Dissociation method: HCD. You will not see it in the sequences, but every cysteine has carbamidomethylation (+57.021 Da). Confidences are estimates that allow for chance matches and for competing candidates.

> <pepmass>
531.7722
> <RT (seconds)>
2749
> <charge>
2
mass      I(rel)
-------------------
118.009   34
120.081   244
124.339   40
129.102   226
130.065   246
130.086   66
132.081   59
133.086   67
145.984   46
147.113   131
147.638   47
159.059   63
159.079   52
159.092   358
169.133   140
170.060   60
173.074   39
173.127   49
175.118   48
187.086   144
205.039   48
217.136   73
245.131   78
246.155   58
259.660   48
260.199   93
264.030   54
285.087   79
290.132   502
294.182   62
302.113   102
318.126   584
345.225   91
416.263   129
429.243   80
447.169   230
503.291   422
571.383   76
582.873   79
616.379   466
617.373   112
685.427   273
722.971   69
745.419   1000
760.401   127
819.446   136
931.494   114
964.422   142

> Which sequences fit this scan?
MWELSAVAR (confident)

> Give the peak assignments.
{"159.092": "imm(W)", "175.118": "y1", "246.155": "y2", "290.132": "a2", "318.126": "b2", "345.225": "y3", "416.263": "y4", "447.169": "b3", "503.291": "y5", "616.379": "y6", "745.419": "y7", "931.494": "y8"}

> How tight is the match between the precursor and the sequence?
The theoretical value, m/z 531.7737, yields a relative error of -2.8 ppm.

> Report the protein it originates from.
Annexin A6 (ANXA6, P08133), residues 342 to 350.

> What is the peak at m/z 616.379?
m/z 616.379: y6, the last 6 residues (LSAVAR), charge 1+.